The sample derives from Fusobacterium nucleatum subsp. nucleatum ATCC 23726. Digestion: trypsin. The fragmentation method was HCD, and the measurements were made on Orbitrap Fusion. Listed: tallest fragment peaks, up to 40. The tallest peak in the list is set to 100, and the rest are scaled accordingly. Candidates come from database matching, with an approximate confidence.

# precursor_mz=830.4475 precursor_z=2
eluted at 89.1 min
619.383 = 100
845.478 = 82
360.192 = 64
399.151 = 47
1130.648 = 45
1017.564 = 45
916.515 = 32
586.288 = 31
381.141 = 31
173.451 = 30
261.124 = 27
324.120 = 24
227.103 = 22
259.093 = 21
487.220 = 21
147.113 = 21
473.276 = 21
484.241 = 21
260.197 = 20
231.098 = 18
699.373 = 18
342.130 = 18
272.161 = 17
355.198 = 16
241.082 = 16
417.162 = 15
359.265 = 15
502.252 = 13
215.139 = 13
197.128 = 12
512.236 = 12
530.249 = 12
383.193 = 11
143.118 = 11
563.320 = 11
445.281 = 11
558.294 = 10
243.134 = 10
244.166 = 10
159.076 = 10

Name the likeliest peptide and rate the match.
EETGILTAPEPYVIK (confidence 99%)

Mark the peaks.
y1 +K at 147.113 | y2 +I at 260.197 | y3 +V at 359.265 | y5 +PY at 619.383 | y7 +PE at 845.478 | y8 +A at 916.515 | y9 +T at 1017.564 | y10 +L at 1130.648 | b2 +EE at 259.093 | b4 +TG at 417.162 | b5 +I at 530.249 | b2-H2O at 241.082 | b3-H2O at 342.130 | b4-H2O at 399.151 | b5-H2O at 512.236 | a2 at 231.098 | a5 at 502.252 | int. TG at 159.076 | int. LT-H2O at 197.128 | int. LT at 215.139 | int. PE at 227.103 | int. PY at 261.124 | int. TGI at 272.161 | int. PYV at 360.192 | int. PYVI at 473.276 | int. PEPY at 487.220 | int. PEPYV at 586.288 | int. PEPYVI at 699.373

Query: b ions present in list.
b2, b4 and b5.

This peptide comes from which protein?
Organic solvent tolerance-like N-terminal domain-containing protein (HMPREF0397_0632, D5RBP7), residues 438 to 452.

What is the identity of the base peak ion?
m/z 619.383 is labelled y5, which refers to the last 5 residues (PYVIK), charge 1+.

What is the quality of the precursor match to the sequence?
Using the theoretical m/z of 830.4456, one obtains an error of +2.3 ppm.